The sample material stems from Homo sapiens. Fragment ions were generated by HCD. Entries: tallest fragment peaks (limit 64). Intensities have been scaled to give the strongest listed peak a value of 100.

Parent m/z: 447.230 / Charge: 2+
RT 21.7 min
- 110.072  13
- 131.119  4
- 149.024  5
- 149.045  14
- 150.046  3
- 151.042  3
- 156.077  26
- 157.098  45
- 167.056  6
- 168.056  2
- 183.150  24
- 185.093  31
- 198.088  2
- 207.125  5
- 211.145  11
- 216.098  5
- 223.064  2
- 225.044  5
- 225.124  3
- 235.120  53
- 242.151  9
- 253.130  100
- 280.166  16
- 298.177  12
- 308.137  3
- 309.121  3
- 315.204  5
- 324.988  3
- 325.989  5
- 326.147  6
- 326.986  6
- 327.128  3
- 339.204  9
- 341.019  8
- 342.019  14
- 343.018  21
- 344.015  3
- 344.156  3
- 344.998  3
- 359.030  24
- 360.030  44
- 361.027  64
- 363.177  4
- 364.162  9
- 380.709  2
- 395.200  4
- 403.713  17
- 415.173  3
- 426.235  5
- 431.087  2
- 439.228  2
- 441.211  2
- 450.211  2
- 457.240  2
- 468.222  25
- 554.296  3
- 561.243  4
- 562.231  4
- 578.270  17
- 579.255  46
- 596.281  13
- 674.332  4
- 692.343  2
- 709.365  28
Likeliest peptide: SPLQSQPH
Conf.: 0.99
Alternatives: -
Explained intensity: 66%; Backbone bonds with an ion: 6 of 7; From protein: Ena/VASP-like protein (EVL, Q9UI08); Position in protein: 354-361; Species: Homo sapiens; Neutral mass: 892.445 Da; Order taken from the database: S5-Q6
Fragment annotation: 253.130 (y2) | 235.120 (y2-H2O) | 579.255 (y5-NH3) | 157.098 (a2) | 185.093 (b2) | 709.365 (y6) | 156.077 (y1) | 468.222 (y4) | 183.150 (internal PL-CO) | 403.713 (y7++) | 578.270 (y5-H2O) | 280.166 (b3-H2O) | 110.072 (imm(H)) | 596.281 (y5) | 298.177 (b3) | 211.145 (internal PL) | 339.204 (internal PLQ) | 364.162 (y3-NH3) | 242.151 (internal LQ) | 326.147 (internal QSQ-H2O) | 216.098 (internal QS) | 426.235 (b4) | 395.200 (y7-NH3++) | 363.177 (y3-H2O) | 554.296 (internal PLQSQ) | 344.156 (internal QSQ) | 692.343 (y6-NH3) | 457.240 (internal LQSQ) | 198.088 (internal QS-H2O) | 450.211 (y4-H2O) | 441.211 (internal QSQP)